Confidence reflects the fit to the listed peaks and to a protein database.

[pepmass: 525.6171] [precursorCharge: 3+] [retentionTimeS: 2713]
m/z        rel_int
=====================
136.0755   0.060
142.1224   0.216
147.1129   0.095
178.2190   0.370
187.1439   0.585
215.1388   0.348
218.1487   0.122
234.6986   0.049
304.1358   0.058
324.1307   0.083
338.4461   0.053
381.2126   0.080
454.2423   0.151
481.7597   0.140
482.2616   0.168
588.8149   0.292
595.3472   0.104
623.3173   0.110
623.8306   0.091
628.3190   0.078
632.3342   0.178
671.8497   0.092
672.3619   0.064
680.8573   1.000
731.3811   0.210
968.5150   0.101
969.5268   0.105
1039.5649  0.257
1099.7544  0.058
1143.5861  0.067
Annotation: 136.0755 [imm. Y], 147.1129 [y1+], 187.1439 [a2+], 215.1388 [b2+], 218.1487 [y2+], 381.2126 [y3+], 454.2423 [y11+++], 482.2616 [y4+], 588.8149 [y9++], 595.3472 [y5+], 623.3173 [y10-H2O++], 632.3342 [y10++], 671.8497 [y11-H2O++], 680.8573 [y11++], 731.3811 [y12++], 968.5150 [y7+], 969.5268 [y7+ iso1], 1039.5649 [y8+]
Matches:
1) ITPSHAMK[+114.0429]ITYAK (prob. 0.99)
PTMs: a diglycine remnant of ubiquitin on K8
Mass error: +0.5 ppm
Intensity explained: 75%
Bonds covered: 11 of 12
Species: Homo sapiens
Measured neutral mass: 1573.829 Da

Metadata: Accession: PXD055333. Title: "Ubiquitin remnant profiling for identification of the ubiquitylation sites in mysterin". Biological source: Homo sapiens. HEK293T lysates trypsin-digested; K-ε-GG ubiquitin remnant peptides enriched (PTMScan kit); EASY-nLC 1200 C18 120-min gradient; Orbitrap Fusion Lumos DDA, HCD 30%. Experimental condition: strain: HEK293T; material: cells; extract: K-ε-GG ubiquitin remnant peptide enrichment. Proteins were digested with trypsin. The mass spectrometer used was Orbitrap Fusion Lumos, with HCD as the fragmentation method.